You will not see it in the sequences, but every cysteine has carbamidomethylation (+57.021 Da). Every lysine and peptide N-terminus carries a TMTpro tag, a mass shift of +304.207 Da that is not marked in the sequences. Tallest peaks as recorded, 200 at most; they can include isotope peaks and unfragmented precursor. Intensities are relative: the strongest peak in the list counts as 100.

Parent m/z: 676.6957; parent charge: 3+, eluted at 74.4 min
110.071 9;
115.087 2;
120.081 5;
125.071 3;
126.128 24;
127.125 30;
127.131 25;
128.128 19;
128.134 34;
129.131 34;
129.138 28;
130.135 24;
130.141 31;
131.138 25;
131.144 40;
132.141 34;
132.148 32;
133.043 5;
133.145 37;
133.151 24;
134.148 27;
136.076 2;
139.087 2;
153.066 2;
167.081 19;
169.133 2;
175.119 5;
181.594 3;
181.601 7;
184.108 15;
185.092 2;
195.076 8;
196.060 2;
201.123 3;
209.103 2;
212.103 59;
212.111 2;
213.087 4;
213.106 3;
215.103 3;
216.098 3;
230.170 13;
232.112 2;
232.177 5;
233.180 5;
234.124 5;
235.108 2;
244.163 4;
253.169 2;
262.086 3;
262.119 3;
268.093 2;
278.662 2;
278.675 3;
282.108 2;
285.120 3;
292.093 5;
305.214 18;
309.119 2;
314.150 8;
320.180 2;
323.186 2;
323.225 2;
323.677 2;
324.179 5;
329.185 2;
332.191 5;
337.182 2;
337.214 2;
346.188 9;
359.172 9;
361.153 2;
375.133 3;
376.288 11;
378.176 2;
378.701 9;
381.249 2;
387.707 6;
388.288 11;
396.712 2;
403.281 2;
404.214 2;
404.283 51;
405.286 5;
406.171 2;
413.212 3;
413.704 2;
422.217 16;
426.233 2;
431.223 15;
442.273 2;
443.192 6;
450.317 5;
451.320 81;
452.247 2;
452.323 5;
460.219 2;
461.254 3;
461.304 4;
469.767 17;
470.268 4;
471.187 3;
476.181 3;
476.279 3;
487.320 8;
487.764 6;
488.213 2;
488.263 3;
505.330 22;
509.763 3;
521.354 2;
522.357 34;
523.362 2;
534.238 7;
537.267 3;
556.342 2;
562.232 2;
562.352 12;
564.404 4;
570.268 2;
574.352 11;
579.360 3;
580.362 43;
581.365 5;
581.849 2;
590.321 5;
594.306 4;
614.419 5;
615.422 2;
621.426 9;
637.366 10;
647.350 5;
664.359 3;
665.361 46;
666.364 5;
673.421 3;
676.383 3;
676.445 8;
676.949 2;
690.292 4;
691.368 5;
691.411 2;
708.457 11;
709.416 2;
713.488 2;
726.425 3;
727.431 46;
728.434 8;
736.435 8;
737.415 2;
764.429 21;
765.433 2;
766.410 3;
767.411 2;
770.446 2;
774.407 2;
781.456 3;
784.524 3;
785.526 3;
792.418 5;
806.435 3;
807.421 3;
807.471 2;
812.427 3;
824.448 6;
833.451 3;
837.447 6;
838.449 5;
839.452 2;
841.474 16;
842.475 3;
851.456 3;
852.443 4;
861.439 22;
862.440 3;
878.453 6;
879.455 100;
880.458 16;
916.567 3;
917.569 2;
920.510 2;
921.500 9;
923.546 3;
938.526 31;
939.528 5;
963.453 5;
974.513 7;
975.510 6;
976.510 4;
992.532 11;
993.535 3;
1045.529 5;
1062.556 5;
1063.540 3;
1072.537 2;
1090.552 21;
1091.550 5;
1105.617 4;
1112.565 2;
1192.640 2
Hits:
1. VTCVDPNPNFEK (99%)
Modifications: only the fixed ones; Formula: C77[13C]14H144N18[15N]4O27S; Mass error: +0.5 ppm; Bonds covered: 10 of 11; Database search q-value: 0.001; Source protein: Thiol S-methyltransferase TMT1B (Tmt1b, Q9DD20); Residues: 94-105; Taxon: Mus musculus; Precursor neutral mass: 2027.065 Da
Fragment annotation: 451.320 -> y1 +K, 580.362 -> y2 +E, 727.431 -> y3 +F, 841.474 -> y4 +N, 938.526 -> y5 +P, 469.767 -> y5(2+), 404.283 -> b1 +V, 505.330 -> b2 +T, 665.361 -> b3 +C, 764.429 -> b4 +V, 879.455 -> b5 +D, 1090.552 -> b7 +PN, 562.352 -> y2-H2O, 709.416 -> y3-H2O, 824.448 -> y4-NH3, 920.510 -> y5-H2O, 921.500 -> y5-NH3, 461.254 -> y5-NH3(2+), 487.320 -> b2-H2O, 647.350 -> b3-H2O, 861.439 -> b5-H2O, 1072.537 -> b7-H2O, 376.288 -> a1, 637.366 -> a3, 736.435 -> a4, 851.456 -> a5, 1062.556 -> a7, 184.108 -> internal-PN-CO, 185.092 -> internal-DP-CO, 212.103 -> internal-PN, 213.087 -> internal-DP, 215.103 -> internal-VD, 234.124 -> internal-NF-CO, 262.086 -> internal-TC, 262.119 -> internal-NF, 359.172 -> internal-PNF, 361.153 -> internal-TCV, 375.133 -> internal-CVD, 476.181 -> internal-TCVD, 488.213 -> internal-PNFE, 570.268 -> internal-PNPNF, 120.081 -> imm(F), 133.043 -> imm(C(cam)), 305.214 -> tag ion, 126.128 -> reporter, 127.125 -> reporter, 127.131 -> reporter, 128.128 -> reporter, 128.134 -> reporter, 129.131 -> reporter, 129.138 -> reporter, 130.135 -> reporter, 130.141 -> reporter, 131.138 -> reporter, 131.144 -> reporter, 132.141 -> reporter, 132.148 -> reporter, 133.145 -> reporter, 133.151 -> reporter, 134.148 -> reporter, 213.106 -> internal-PN 13C, 405.286 -> b1 13C, 452.323 -> y1 13C, 470.268 -> y5(2+) 13C, 581.365 -> y2 13C, 666.364 -> b3 13C, 728.434 -> y3 13C, 765.433 -> b4 13C, 842.475 -> y4 13C, 862.440 -> b5-H2O 13C, 880.458 -> b5 13C, 939.528 -> y5 13C, 1091.550 -> b7 13C

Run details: The sample derives from Mus musculus. Sample details: material: liver; mixed channels: liver from 8 mouse strains (129S1/SvImJ, A/J, C57BL/6J, CAST/EiJ, NOD/ShiLtJ, NZO/HlLtJ, PWK/PhJ, WSB/EiJ). Digested with trypsin. MS instrument: Orbitrap Eclipse | fragmentation: HCD.